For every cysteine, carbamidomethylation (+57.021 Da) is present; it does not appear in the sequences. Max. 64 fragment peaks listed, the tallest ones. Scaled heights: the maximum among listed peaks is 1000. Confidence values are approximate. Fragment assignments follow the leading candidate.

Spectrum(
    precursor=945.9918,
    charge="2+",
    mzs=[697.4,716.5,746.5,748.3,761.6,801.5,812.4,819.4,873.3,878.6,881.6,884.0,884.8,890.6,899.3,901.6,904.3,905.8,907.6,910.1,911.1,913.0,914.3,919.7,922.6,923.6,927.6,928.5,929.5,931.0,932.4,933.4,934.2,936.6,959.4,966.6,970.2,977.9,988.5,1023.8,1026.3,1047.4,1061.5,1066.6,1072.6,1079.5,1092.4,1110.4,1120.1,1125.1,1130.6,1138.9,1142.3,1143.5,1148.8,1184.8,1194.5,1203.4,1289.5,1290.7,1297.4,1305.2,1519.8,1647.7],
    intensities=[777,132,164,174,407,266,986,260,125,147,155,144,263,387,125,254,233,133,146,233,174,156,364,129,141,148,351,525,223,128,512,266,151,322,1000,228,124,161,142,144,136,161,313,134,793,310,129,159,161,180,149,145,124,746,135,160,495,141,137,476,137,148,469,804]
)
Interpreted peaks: [(959.4, "y8"), (812.4, "y7"), (1647.7, "b15"), (1072.6, "y9"), (697.4, "y6"), (1143.5, "y10"), (932.4, "b9"), (1194.5, "b11"), (1290.7, "y11"), (1519.8, "b14"), (936.6, "parent-H2O++"), (1061.5, "b10-H2O"), (1079.5, "b10"), (933.4, "b9 M+1"), (819.4, "b8"), (748.3, "b7")]
Call: ISDITAFALFDPDIQPK
Confidence: confident
Alternatives: none
Modifications: none
Chemical formula: C88H135N19O27
Calculated monoisotopic mass: 1889.9775 Da
Bonds covered: 8 of 16
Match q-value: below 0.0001

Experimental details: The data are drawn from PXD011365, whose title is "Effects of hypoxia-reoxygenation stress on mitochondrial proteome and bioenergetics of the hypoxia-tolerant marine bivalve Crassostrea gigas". The sample was sourced from Magallana gigas. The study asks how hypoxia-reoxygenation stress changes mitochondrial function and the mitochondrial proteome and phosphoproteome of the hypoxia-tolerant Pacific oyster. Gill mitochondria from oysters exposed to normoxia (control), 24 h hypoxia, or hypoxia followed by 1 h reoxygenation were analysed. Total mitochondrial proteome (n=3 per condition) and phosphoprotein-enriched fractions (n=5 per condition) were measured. Sample details: material: gill mitochondria; extract: phosphoprotein-enriched mitochondrial proteins. The enzyme used for digestion was trypsin. Fragment tolerance: 0.5 m/z.